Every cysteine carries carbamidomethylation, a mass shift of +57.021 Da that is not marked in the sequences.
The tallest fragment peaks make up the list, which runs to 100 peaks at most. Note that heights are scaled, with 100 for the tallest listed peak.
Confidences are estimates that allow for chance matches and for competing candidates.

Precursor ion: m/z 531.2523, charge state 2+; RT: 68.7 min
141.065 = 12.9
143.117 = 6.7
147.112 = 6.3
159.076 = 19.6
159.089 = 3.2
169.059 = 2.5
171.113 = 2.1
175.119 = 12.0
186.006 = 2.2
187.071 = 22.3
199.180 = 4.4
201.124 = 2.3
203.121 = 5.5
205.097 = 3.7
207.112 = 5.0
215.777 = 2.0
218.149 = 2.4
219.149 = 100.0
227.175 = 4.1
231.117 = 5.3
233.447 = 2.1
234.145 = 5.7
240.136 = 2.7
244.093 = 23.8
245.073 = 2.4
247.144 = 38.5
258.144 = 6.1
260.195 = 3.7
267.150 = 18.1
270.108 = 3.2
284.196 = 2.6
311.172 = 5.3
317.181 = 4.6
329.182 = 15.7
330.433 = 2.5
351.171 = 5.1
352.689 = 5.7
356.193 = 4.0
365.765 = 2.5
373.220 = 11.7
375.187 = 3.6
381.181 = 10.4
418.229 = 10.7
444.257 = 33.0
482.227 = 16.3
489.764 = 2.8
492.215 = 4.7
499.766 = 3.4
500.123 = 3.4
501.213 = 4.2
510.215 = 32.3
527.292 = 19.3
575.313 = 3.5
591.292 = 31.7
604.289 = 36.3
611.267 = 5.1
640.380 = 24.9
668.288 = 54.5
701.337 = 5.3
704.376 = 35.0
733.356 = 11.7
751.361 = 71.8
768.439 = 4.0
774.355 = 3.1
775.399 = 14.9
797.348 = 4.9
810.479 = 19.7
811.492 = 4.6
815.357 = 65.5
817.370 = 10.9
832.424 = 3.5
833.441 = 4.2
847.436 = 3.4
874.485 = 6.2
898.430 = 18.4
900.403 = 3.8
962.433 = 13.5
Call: VFFGETM(+15.99)SK
Estimated probability: 99%
Modifications: oxidation on M7 | Calculated monoisotopic mass: 1060.4899 Da | Matched intensity: 46% | Protein: ABC transporter substrate-binding protein (B9G79_08215, A0A1Z3N7X4) | Organism: Bdellovibrio bacteriovorus | Neutral mass: 1060.490 Da | Residues whose order the peaks leave open: none
Peaks accounted for: y(1) = 147.112, a(2) = 219.149, y(2) = 234.145, b(2) = 247.144, y(3)-CH4SO = 317.181, y(3) = 381.181, y(4)-CH4SO = 418.229, y(4) = 482.227, y(6)-CH4SO = 604.289, y(5) = 611.267, y(6) = 668.288, y(7)-CH4SO = 751.361, y(7)-H2O = 797.348, y(7) = 815.357, y(8)-CH4SO = 898.430, y(8) = 962.433
Probable co-eluting peptide: GEGLLM(+15.99)APTR (2+), giving y(1) = 175.119, b(2) = 187.071, b(3) = 244.093, y(3) = 373.220, y(4) = 444.257, y(5) = 591.292, y(6) = 704.376, y(8) = 874.485

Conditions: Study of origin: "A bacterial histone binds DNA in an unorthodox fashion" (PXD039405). Protease: trypsin. Method used for fragmentation: HCD.